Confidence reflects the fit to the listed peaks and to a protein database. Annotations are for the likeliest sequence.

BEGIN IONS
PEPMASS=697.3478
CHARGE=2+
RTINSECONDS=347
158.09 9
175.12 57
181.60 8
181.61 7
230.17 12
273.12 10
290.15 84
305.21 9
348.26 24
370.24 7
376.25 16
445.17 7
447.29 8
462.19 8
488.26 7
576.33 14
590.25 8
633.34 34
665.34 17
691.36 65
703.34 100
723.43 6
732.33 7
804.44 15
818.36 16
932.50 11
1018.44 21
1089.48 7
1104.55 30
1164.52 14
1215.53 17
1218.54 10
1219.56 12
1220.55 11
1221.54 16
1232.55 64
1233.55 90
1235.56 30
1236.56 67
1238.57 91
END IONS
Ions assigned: 175.12: y1; 290.15: y2; 462.19: y4; 590.25: y5; 703.34: y6; 818.36: y7; 1018.44: y9; 376.25: b1; 447.29: b2; 576.33: b3; 691.36: b4; 804.44: b5; 932.50: b6; 1104.55: b8; 158.09: y1-NH3; 273.12: y2-NH3; 445.17: y4-NH3; 348.26: a1; 305.21: tag ion
Peptide call: [TMTpro]-AAEDIQGDDR
Reliability: 0.99
Formula: C50[13C]7H93N15[15N]2O23 | Monoisotopic mass: 1392.6806 Da | Mass error: +0.3 ppm | Matched intensity: 49% | Bonds covered: 8 of 9 | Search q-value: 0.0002 | Source protein: Platelet-activating factor acetylhydrolase IB subunit alpha2 (Pafah1b2, Q61206) | Measured neutral mass: 1392.681 Da | Peptide ends: one end was not made by the enzyme | Order taken from the database: G7-D8

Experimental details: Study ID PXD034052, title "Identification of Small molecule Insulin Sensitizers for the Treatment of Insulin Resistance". Sampled organism(s): Mus musculus. Sample details: multiplex: pooled TMTpro-16plex channels of mixed experimental conditions. The sample was digested using trypsin. Instrument: Orbitrap Eclipse (fragmentation by HCD).